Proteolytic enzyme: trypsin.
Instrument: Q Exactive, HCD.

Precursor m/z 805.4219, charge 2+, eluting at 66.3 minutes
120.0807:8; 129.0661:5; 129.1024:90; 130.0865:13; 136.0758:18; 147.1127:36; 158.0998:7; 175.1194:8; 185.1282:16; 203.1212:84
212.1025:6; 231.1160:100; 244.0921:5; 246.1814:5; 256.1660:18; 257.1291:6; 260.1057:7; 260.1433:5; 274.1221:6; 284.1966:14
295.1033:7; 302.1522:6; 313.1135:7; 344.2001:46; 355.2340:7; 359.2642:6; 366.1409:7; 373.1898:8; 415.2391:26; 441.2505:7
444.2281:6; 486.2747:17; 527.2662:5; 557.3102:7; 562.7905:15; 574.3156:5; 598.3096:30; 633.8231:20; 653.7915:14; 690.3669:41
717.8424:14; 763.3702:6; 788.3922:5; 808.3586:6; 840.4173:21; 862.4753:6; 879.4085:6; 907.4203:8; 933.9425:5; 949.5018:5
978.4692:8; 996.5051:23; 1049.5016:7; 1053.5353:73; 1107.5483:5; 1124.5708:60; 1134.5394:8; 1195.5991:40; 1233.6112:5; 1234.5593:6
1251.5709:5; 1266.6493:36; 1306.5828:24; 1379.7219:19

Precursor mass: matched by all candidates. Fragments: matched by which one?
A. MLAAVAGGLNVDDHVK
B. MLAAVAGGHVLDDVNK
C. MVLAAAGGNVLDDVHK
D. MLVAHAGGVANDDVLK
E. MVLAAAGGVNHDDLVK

Option E. Ion matches (b and y): 9 for A, 8 for B, 17 for C, 9 for D and 21 for E.

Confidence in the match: high, 99%
Fragment matches: int AG 129.07 | y1-H2O 129.10 | y1-NH3 130.09 | y1 147.11 | int LA 185.13 | a2 203.12 | b2 231.12 | y2 246.18 | int LAA 256.17 | int VLA 284.20 | b3 344.20 | int VLAA 355.23 | y3 359.26 | b4 415.24 | b5 486.27 | y10++ 527.27 | b6 557.31 | y11++ 562.79 | y12++ 598.31 | y13++ 633.82 | y14++ 690.37 | y7 840.42 | y9 996.51 | y10 1053.54 | y11-NH3 1107.55 | y11 1124.57 | y12 1195.60 | b13-NH3 1234.56 | b13 1251.57 | y13 1266.65 | y14 1379.72